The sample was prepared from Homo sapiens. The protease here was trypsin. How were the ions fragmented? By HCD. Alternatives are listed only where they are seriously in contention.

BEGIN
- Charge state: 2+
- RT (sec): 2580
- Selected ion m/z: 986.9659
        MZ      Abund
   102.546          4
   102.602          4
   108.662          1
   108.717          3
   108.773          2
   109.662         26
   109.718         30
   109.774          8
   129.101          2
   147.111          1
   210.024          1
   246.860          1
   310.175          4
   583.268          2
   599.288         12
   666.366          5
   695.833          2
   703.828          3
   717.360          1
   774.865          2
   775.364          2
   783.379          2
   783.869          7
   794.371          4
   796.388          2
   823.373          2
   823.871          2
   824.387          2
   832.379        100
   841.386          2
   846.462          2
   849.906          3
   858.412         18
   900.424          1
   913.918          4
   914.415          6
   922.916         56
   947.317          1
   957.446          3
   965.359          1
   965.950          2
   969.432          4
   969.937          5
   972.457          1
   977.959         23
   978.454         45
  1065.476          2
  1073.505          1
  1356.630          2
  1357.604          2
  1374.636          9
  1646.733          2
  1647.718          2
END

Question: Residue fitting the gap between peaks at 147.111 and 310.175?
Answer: The peaks are 163.064 apart, matching tyrosine (Y) with residue mass 163.063.

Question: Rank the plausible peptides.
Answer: GAEGQRPGFGYGGRASDYK
Probability: 0.99

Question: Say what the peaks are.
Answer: 832.379 (b(17)(2+)), 978.454 (precursor-NH3(2+)), 977.959 (precursor-H2O(2+)), 858.412 (y(16)(2+)), 599.288 (b(6)), 1374.636 (y(13)), 914.415 (y(17)-NH3(2+)), 913.918 (b(18)(2+)), 310.175 (y(2)), 849.906 (y(16)-NH3(2+)), 957.446 (b(10)), 695.833 (b(14)(2+)), 796.388 (y(7)), 129.101 (y(1)-H2O), 823.871 (b(17)-NH3(2+)), 1356.630 (y(13)-H2O), 1357.604 (y(13)-NH3), 823.373 (b(17)-H2O(2+)), 583.268 (y(5)), 1646.733 (b(17)-NH3), 775.364 (b(16)(2+) iso1), 774.865 (b(16)(2+)), 147.111 (y(1)), 1073.505 (y(10)), 900.424 (b(9))

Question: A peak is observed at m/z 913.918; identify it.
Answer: The signal at m/z 913.918 is annotated b(18)(2+): the first 18 residues (GAEGQRPGFGYGGRASDY), charge 2+.

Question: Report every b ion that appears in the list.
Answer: b6, b9, b10, b14, b16, b17 and b18.

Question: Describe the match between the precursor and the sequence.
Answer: Since the calculated m/z is 986.9666, the error works out to -0.8 ppm.

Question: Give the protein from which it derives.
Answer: Myelin basic protein (MBP, P02686), residues 251 to 269.